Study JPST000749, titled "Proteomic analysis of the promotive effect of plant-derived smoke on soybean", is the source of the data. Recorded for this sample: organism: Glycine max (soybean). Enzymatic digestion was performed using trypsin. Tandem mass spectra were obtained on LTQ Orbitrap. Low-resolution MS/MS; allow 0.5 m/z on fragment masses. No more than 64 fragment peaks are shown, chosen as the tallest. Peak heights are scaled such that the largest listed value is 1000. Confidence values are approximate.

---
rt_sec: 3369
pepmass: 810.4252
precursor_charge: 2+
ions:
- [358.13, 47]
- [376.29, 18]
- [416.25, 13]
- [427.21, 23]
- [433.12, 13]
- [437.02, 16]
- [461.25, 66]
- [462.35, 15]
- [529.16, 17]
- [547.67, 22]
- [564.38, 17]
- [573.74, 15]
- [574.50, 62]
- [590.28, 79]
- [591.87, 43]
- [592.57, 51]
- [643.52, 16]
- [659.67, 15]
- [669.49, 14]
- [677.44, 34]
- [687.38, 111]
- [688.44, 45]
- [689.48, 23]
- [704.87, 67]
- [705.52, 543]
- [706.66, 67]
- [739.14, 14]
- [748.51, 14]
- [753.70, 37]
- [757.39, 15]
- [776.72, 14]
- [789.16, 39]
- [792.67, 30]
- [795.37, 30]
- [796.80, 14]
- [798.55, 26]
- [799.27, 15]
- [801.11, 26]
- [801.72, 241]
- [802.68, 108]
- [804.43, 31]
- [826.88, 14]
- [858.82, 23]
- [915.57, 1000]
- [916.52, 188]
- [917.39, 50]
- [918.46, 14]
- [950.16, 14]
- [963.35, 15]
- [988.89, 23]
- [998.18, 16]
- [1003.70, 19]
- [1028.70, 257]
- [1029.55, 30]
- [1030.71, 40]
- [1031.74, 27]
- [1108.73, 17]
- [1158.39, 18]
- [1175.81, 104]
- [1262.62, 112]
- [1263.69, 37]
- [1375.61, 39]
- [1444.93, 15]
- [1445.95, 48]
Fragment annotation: 358.13 (b3); 427.21 (b4-H2O); 574.50 (b5-H2O); 590.28 (y5); 592.57 (b5); 677.44 (a6); 687.38 (b6-H2O); 688.44 (b6-H2O isotope); 705.52 (b6); 706.66 (b6 isotope); 801.72 (precursor-H2O 2+); 915.57 (y8); 916.52 (y8 isotope); 1028.70 (y9); 1029.55 (y9 isotope); 1030.71 (b9); 1031.74 (b9 isotope); 1175.81 (y10); 1262.62 (y11); 1263.69 (y11 isotope); 1445.95 (b13)
Best hit: PFLSFLPEVQTADR
Match probability: 99%
Runners-up: n/a
Modified residues: none
Monoisotopic mass: 1618.8355 Da
Mass error: +0.2 ppm
Explained intensity: 74%
Bonds covered: 6 of 13
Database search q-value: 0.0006
Measured neutral mass: 1618.836 Da
Order taken from the database: P1-L3, P7-V9, Q10-D13